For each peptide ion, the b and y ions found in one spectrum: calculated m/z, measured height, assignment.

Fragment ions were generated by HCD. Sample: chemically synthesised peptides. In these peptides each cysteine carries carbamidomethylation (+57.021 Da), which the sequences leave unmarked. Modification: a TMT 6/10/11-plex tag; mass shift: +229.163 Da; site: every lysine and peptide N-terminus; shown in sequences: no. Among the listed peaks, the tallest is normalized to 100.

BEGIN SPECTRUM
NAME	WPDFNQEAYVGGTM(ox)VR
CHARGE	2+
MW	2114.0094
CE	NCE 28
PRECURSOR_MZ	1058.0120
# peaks
    '175.119' '8.0' y1
    '416.250' '100.0' b1
    '628.329' '44.0' b3
    '636.313' '8.0' y6
    '735.382' '4.0' y7
    '775.398' '4.0' b4
    '850.391' '12.0' y15^2+
    '969.482' '8.0' y9
    '1017.499' '16.0' b6
    '1146.542' '4.0' b7
    '1487.695' '8.0' y13
    '1699.774' '8.0' y15
END SPECTRUM

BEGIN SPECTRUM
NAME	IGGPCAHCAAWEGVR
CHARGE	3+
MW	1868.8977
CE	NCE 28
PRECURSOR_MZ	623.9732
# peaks
    '175.119' '21.0' y1
    '274.187' '1.0' y2
    '331.209' '27.0' y3
    '343.254' '10.0' b1
    '400.276' '6.0' b2
    '457.297' '44.0' b3
    '460.251' '9.0' y4
    '461.742' '32.0' b7^2+
    '474.721' '1.0' y8^2+
    '541.757' '28.0' b8^2+
    '543.251' '20.0' y9^2+
    '554.350' '2.0' b4
    '577.276' '21.0' b9^2+
    '578.769' '3.0' y10^2+
    '612.794' '23.0' b10^2+
    '646.331' '22.0' y5
    '705.834' '4.0' b11^2+
    '707.311' '4.0' y12^2+
    '714.381' '41.0' b5
    '717.368' '36.0' y6
    '735.822' '2.0' y13^2+
    '764.333' '8.0' y14^2+
    '770.355' '6.0' b12^2+
    '785.418' '76.0' b6
    '788.405' '67.0' y7
    '798.866' '7.0' b13^2+
    '848.400' '2.0' b14^2+
    '922.477' '7.0' b7
    '948.436' '100.0' y8
    '1085.495' '22.0' y9
    '1156.532' '6.0' y10
    '1316.562' '3.0' y11
END SPECTRUM

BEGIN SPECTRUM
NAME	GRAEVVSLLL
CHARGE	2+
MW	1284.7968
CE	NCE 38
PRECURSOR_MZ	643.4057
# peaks
    '132.102' '6.0' y1
    '245.186' '22.0' y2
    '371.724' '9.0' b5^2+
    '421.258' '18.0' b6^2+
    '443.293' '3.0' b2
    '464.774' '100.0' b7^2+
    '521.316' '84.0' b8^2+
    '577.858' '36.0' b9^2+
    '742.441' '5.0' b5
    '841.509' '7.0' b6
    '928.541' '24.0' b7
    '1041.625' '19.0' b8
    '1154.709' '2.0' b9
END SPECTRUM

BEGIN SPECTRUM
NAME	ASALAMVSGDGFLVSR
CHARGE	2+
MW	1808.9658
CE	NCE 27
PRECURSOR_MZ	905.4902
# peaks
    '175.119' '12.0' y1
    '262.151' '8.0' y2
    '301.207' '23.0' b1
    '388.239' '10.0' b2
    '459.276' '25.0' b3
    '474.303' '4.0' y4
    '572.361' '35.0' b4
    '643.398' '35.0' b5
    '678.393' '100.0' y6
    '774.438' '27.0' b6
    '793.420' '5.0' y7
    '850.442' '10.0' y8
    '873.507' '56.0' b7
    '937.474' '27.0' y9
    '960.539' '11.0' b8
    '1036.542' '12.0' y10
    '1132.587' '49.0' b10
    '1167.583' '18.0' y11
    '1238.620' '17.0' y12
    '1351.704' '10.0' y13
    '1509.773' '7.0' y15
    '1548.829' '5.0' b14
END SPECTRUM

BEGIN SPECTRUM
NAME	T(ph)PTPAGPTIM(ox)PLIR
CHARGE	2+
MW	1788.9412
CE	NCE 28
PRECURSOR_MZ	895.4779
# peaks
    '175.119' '9.0' y1
    '411.184' '100.0' b1
    '498.340' '6.0' y4
    '609.285' '2.0' b3
    '777.375' '3.0' b5
    '834.396' '3.0' b6
    '956.560' '3.0' y8
    '1013.581' '5.0' y9
    '1145.581' '1.0' b9
    '1181.671' '14.0' y11
    '1282.719' '1.0' y12
    '1292.616' '2.0' b10
    '1379.771' '39.0' y13
END SPECTRUM

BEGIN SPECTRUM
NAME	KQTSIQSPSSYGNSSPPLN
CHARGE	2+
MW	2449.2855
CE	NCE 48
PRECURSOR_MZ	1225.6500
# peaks
    '133.061' '22.0' y1
    '246.145' '37.0' y2
    '343.198' '77.0' y3
    '440.250' '100.0' y4
    '587.428' '75.0' b1
    '708.417' '3.0' b9^2+
    '715.487' '37.0' b2
    '816.534' '25.0' b3
    '903.566' '48.0' b4
    '1016.650' '20.0' b5
    '1144.709' '21.0' b6
    '1231.741' '8.0' b7
END SPECTRUM

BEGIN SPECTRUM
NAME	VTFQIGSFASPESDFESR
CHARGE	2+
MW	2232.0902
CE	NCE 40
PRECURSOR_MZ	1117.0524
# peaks
    '175.119' '43.0' y1
    '262.151' '70.0' y2
    '329.239' '86.0' b1
    '391.194' '6.0' y3
    '430.286' '70.0' b2
    '538.262' '100.0' y4
    '577.355' '50.0' b3
    '653.289' '8.0' y5
    '705.413' '95.0' b4
    '740.321' '31.0' y6
    '818.497' '24.0' b5
    '875.519' '16.0' b6
    '962.551' '22.0' b7
    '966.416' '27.0' y8
    '1053.448' '14.0' y9
    '1109.619' '10.0' b8
    '1124.485' '12.0' y10
    '1180.656' '12.0' b9
    '1267.688' '6.0' b10
    '1271.554' '9.0' y11
    '1358.586' '10.0' y12
    '1415.607' '37.0' y13
    '1528.691' '21.0' y14
    '1656.750' '6.0' y15
    '1803.818' '8.0' y16
    '1904.866' '11.0' y17
END SPECTRUM

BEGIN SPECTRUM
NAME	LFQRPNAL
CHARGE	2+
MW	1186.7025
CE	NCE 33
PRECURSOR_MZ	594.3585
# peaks
    '132.102' '8.4' y1
    '203.139' '6.3' y2
    '343.254' '37.9' b1
    '387.745' '63.1' b4^2+
    '414.235' '29.5' y4
    '490.323' '22.1' b2
    '493.293' '15.8' b6^2+
    '528.811' '100.0' b7^2+
    '618.381' '21.1' b3
    '698.394' '6.3' y6
    '774.482' '9.5' b4
    '845.463' '49.5' y7
END SPECTRUM

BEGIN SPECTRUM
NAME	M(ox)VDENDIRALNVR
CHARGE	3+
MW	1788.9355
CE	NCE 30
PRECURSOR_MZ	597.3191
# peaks
    '175.119' '6.0' y1
    '377.206' '1.0' b1
    '421.272' '100.0' y7^2+
    '501.314' '1.0' y4
    '535.807' '5.0' y9^2+
    '572.352' '3.0' y5
    '591.301' '8.0' b3
    '600.328' '14.0' y10^2+
    '707.376' '2.0' y12^2+
    '720.344' '2.0' b4
    '758.885' '3.0' b11^2+
    '808.419' '2.0' b12^2+
    '949.413' '19.0' b6
END SPECTRUM